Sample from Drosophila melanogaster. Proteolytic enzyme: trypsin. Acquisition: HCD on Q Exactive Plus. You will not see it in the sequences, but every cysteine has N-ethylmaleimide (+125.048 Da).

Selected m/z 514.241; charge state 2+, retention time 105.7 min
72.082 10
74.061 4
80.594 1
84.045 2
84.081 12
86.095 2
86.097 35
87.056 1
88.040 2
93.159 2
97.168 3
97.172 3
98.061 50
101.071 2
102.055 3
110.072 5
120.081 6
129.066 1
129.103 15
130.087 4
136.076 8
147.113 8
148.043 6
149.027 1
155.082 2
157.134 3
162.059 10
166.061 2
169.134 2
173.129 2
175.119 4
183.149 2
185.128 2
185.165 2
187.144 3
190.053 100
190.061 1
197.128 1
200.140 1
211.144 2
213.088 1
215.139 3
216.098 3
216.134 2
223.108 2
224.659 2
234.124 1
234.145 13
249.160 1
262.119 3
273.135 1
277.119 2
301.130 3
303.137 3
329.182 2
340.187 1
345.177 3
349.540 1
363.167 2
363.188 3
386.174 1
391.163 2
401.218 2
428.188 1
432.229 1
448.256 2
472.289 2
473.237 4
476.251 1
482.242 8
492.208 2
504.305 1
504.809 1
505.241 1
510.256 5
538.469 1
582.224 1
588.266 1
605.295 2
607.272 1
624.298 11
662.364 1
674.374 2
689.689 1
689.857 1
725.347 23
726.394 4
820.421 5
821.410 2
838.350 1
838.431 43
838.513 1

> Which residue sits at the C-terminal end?
Lysine, symbol K.

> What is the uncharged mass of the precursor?
Result 1026.467 Da; calc: (m/z − 1.00728) × 2.

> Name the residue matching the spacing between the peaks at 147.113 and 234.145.
That is a gap of 87.032, so it matches serine (S) (residue mass 87.032).

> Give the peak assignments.
y1 at 147.113 | y2 at 234.145 | y3 at 363.188 | y4 at 510.256 | y5 at 624.298 | y6 at 725.347 | y7 at 838.431 | b1 at 190.053 | b2 at 303.137 | y1-H2O at 129.103 | y1-NH3 at 130.087 | y2-H2O at 216.134 | y3-H2O at 345.177 | y5-NH3 at 607.272 | y7-H2O at 820.421 | y7-NH3 at 821.410 | b3-CH4SO at 340.187 | b3-H2O at 386.174 | a1 at 162.059 | precursor-CH4SO++ at 482.242 | precursor-H2O++ at 505.241 | int(LT-CO) at 187.144 | int(LT-H2O) at 197.128 | int(LT) at 215.139 | int(TN) at 216.098 | int(NF-CO) at 234.124 | int(NF) at 262.119 | int(FE) at 277.119 | int(LTN) at 329.182 | int(TNF) at 363.167 | int(NFE) at 391.163 | int(LTNF) at 476.251 | int(TNFE) at 492.208 | immonium T at 74.061 | immonium E-H2O at 84.045 | immonium K-NH3 at 84.081 | immonium L/I at 86.097 | immonium N at 87.056 | immonium E at 102.055 | immonium F at 120.081

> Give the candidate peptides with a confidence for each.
{"(ac)-M(ox)LTNFESK": "99%"}

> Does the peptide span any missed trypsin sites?
No, none.